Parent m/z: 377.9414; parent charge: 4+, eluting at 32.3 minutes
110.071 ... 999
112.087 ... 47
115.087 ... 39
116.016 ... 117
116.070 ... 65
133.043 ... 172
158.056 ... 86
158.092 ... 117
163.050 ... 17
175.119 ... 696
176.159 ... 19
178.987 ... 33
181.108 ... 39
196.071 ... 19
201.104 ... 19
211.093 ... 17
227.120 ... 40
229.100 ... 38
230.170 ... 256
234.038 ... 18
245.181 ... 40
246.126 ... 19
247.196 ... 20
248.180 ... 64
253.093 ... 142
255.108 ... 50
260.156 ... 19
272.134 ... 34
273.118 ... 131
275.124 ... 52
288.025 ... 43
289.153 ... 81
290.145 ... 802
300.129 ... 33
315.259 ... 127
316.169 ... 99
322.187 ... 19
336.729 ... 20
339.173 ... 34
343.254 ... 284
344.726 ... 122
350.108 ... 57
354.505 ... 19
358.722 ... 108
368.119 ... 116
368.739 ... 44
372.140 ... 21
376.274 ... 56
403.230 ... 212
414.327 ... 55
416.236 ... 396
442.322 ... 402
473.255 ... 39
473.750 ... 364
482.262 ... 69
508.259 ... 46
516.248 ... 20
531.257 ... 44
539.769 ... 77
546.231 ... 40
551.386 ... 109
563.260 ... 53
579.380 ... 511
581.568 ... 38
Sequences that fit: {"[TMT6plex]-LVHHDDC[Carbamidomethyl]LDR": "confident, 99%"}
Precursor error: -2.6 ppm; Matched intensity: 79%; Protein: snRNA-activating protein complex subunit 3 (Snapc3, Q9D2C9); Precursor neutral mass: 1507.736 Da
Fragment ions: 110.071 -> imm H, 112.087 -> imm R-NH3, 133.043 -> imm C(cam), 158.092 -> y1-NH3+, 175.119 -> y1+, 230.170 -> intact tag, 253.093 -> int. HD, 272.134 -> y2-H2O+, 273.118 -> y2-NH3+, 275.124 -> int. HH, 290.145 -> y2+, 315.259 -> a1+, 316.169 -> b6+++, 343.254 -> b1+, 358.722 -> b4++, 368.119 -> int. HDD, 403.230 -> y3+, 414.327 -> a2+, 416.236 -> b5++, 442.322 -> b2+, 473.750 -> b6++, 546.231 -> y4-NH3+, 551.386 -> a3+, 563.260 -> y4+, 579.380 -> b3+

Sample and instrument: The analysed material came from Mus musculus. Experimental condition: material: CD4+ T cell blasts; extract: streptavidin affinity purification; mixed: p110δ-AviTag vs control pull-down, unstimulated vs TCR-stimulated. The peptides come from proteins digested with trypsin. Setup: Q Exactive Plus, HCD.